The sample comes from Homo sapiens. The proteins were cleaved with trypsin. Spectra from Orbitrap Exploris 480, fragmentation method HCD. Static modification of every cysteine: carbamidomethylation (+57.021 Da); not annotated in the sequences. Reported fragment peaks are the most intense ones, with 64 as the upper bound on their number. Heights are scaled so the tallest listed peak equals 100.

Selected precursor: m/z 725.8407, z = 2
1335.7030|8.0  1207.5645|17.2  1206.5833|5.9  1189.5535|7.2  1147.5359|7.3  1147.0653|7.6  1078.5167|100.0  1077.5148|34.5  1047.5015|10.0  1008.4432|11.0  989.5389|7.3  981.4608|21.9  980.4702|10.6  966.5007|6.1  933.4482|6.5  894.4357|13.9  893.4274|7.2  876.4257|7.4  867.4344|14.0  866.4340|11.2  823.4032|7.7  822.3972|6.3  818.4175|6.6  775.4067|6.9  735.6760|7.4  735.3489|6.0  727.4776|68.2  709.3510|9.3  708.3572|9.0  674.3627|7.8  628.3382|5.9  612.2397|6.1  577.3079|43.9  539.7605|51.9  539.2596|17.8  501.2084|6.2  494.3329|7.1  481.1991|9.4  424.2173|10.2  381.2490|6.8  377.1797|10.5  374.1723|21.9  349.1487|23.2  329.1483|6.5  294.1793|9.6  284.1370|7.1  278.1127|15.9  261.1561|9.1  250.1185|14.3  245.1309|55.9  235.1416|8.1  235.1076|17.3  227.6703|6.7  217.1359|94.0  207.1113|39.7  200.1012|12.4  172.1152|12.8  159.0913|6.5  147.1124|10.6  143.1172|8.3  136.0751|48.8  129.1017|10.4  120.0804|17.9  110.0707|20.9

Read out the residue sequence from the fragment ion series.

With m/z 725.8407 and charge 2+, the precursor has a neutral mass of 1449.667 Da.

y series, C-terminal end first, starting from the mass of water plus a proton (19.018):
y1 147.1124: +128.0946 = K
y2 294.1793: +147.0669 = F
y4 577.3079: +283.1286 = a gap that may be P + W (this step gives no order)
y5 708.3572: +131.0493 = M
y6 822.3972: +114.0400 = N
y7 893.4274: +71.0302 = A
y8 980.4702: +87.0428 = S
y9 1077.5148: +97.0446 = P
Difference between MH+ and the last y ion: 373.16 = a gap of unknown composition

The b ions, taken from the N-terminus, build up from a proton (1.007):
b2 245.1309: +244.1236 = a gap that may be F + P, or L/I + M (this step gives no order)
b3 374.1723: +129.0414 = E

Together the steps give [gap 244.1236]EPSANM[gap 283.1286]FK, with each open stretch written as its mass.

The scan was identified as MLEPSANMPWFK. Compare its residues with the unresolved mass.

244.1236: ML, 244.125 by calculation
283.1286: PW, 283.132 by calculation
Total: 1449.678 Da calculated, 1449.667 Da from the precursor.

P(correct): 0.99
Marked peaks: 120.0804: imm F; 129.1017: y1-H2O+; 147.1124: y1+; 159.0913: imm W; 217.1359: a2+; 245.1309: b2+; 294.1793: y2+; 374.1723: b3+; 501.2084: int PSANM; 539.2596: y9++; 577.3079: y4+; 708.3572: y5+; 822.3972: y6+; 893.4274: y7+; 980.4702: y8+; 1077.5148: y9+; 1189.5535: y10-NH3+